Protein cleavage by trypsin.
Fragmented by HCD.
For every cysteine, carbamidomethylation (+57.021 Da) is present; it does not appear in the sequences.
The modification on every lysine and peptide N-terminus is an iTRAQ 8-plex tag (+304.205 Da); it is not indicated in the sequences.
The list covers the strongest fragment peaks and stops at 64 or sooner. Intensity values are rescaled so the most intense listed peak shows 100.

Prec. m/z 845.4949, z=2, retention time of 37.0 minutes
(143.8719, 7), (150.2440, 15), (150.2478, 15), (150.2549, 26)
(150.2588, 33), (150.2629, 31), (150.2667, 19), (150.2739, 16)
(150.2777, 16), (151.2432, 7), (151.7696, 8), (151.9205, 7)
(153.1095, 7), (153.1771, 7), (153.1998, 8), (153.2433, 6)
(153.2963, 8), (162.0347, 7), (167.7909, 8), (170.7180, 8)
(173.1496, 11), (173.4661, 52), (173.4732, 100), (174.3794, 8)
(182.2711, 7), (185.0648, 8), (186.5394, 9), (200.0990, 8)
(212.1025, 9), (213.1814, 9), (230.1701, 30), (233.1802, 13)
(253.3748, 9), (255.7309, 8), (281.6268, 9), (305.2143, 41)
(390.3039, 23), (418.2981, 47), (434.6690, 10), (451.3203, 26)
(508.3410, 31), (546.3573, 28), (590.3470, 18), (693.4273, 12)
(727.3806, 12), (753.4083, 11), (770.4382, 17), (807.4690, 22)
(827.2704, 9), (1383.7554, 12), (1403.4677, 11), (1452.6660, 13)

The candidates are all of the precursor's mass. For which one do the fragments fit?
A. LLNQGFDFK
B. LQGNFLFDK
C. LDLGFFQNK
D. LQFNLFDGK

D: LQFNLFDGK. The b and y ions that match come to 2 for A, 3 for B, 3 for C and 7 for D.

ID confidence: 99%
Assignments: b1 at 418.2981 | intact tag at 305.2143 | y2 at 508.3410 | b2 at 546.3573 | y1 at 451.3203 | a1 at 390.3039 | b4 at 807.4690 | y4 at 770.4382 | b3 at 693.4273 | y4-17 at 753.4083